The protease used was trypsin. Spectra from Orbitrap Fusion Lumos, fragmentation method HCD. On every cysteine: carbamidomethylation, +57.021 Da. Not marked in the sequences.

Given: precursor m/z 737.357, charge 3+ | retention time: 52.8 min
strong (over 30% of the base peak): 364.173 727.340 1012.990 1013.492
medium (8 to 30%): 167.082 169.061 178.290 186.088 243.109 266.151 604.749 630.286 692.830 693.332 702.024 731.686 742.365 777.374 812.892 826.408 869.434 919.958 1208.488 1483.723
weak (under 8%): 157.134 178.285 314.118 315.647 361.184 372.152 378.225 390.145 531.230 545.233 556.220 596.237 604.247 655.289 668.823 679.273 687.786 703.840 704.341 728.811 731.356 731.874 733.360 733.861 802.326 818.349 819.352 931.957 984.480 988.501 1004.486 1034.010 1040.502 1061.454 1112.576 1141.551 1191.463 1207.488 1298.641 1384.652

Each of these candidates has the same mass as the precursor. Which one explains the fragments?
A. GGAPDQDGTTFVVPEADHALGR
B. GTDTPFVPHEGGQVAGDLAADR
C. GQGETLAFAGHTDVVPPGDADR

Option C. b and y ions matched to peaks: 2 for A, 1 for B and 22 for C.

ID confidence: 99%
Ions assigned:
| m/z | ion |
|---|---|
| 169.06 | b(2)-NH3 |
| 186.09 | b(2) |
| 243.11 | b(3) |
| 315.65 | y(6)++ |
| 361.18 | y(3) |
| 364.17 | y(7)++ |
| 372.15 | b(4) |
| 630.29 | y(6) |
| 692.83 | b(14)++ |
| 693.33 | b(14)++ iso1 |
| 703.84 | y(14)++ |
| 704.34 | y(14)++ iso1 |
| 727.34 | y(7) |
| 731.36 | prec-H2O+++ |
| 731.69 | prec-NH3+++ |
| 733.36 | b(15)-H2O++ |
| 733.86 | b(15)-H2O++ iso1 |
| 742.37 | b(15)++ |
| 777.37 | y(15)++ |
| 812.89 | y(16)++ |
| 826.41 | y(8) |
| 869.43 | y(17)++ |
| 919.96 | y(18)++ |
| 984.48 | y(19)++ |
| 1004.49 | y(20)-NH3++ |
| 1012.99 | y(20)++ |
| 1013.49 | y(20)++ iso1 |
| 1040.50 | y(10) |
| 1141.55 | y(11) |
| 1384.65 | b(14) |
| 1483.72 | b(15) |